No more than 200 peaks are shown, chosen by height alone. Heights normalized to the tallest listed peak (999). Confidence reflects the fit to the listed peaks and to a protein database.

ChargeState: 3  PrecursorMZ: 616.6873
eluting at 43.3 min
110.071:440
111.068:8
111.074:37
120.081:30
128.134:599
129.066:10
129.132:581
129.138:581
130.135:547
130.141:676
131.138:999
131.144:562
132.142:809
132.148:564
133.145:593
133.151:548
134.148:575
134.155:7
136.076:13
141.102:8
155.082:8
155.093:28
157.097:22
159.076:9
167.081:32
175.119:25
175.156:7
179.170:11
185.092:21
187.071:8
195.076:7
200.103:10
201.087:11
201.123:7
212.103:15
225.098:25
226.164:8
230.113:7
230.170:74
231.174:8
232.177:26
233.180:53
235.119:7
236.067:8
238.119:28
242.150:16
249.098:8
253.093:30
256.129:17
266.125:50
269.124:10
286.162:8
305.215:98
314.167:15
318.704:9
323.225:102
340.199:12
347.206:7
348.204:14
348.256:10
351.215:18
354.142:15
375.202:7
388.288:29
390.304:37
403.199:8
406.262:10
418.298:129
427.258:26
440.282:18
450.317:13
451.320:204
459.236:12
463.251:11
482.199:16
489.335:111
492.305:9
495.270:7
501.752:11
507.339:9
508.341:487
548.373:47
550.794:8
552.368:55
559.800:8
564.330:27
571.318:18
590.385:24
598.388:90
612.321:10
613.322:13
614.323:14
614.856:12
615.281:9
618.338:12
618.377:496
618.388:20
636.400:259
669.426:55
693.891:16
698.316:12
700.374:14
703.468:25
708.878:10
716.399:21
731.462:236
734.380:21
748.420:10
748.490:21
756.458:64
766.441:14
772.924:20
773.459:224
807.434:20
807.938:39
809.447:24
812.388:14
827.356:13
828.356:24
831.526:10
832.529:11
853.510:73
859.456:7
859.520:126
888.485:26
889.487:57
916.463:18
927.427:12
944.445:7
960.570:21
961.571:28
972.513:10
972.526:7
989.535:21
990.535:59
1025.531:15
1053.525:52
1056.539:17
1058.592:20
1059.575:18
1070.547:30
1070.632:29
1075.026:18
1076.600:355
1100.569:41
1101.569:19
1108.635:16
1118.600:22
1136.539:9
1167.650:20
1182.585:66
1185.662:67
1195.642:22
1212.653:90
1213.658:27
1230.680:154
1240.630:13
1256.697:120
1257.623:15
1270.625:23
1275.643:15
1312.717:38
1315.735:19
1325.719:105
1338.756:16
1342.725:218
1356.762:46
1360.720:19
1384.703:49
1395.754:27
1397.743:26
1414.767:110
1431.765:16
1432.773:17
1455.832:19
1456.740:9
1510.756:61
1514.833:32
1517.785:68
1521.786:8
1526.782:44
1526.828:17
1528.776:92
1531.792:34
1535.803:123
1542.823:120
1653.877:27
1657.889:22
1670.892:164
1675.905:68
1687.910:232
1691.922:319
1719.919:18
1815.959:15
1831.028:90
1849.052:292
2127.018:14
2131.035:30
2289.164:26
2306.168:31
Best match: (tmtpro)-LAELQTDHQGK(tmtpro)
ID confidence: 0.99
Modifications: a TMTpro tag on the N-terminus and a TMTpro tag on K11
Calculated mass: 1847.0398 Da
Precursor mass error: +0.1 ppm
Protein match: dipeptidyl-peptidase IV (Dpp9, A0A8I6GBE0)
Position in protein: 417-427
Organism: Rattus norvegicus
Neutral mass: 1847.040 Da
Peak assignments:
mz,ion
451.320,y1
226.164,y1++
508.341,y2
636.400,y3
318.704,y3++
773.459,y4
888.485,y5
989.535,y6
495.270,y6++
1230.680,y8
418.298,b1
489.335,b2
618.377,b3
731.462,b4
859.520,b5
960.570,b6
1212.653,b8
1397.743,b10
618.388,y3-H2O
972.513,y6-NH3
1100.569,y7-NH3
390.304,a1
590.385,a3
703.468,a4
831.526,a5
354.142,int(TDH)
482.199,int(QTDH)
110.071,immonium H
305.215,cleaved tag
128.134,reporter
129.132,reporter
129.138,reporter
130.135,reporter
130.141,reporter
131.138,reporter
131.144,reporter
132.142,reporter
132.148,reporter
133.145,reporter
133.151,reporter
134.148,reporter
134.155,reporter
111.074,immonium H iso1
832.529,a5 iso1
1101.569,y7-NH3 iso1
1213.658,b8 iso1

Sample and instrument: Species of origin: Rattus norvegicus. Sample details: material: hippocampus; time: aged (70 weeks old at start); tmt mix: ethanol gavage and water gavage rats; fraction: 2. The protein sample was treated with trypsin for digestion. Measured on Q Exactive HF.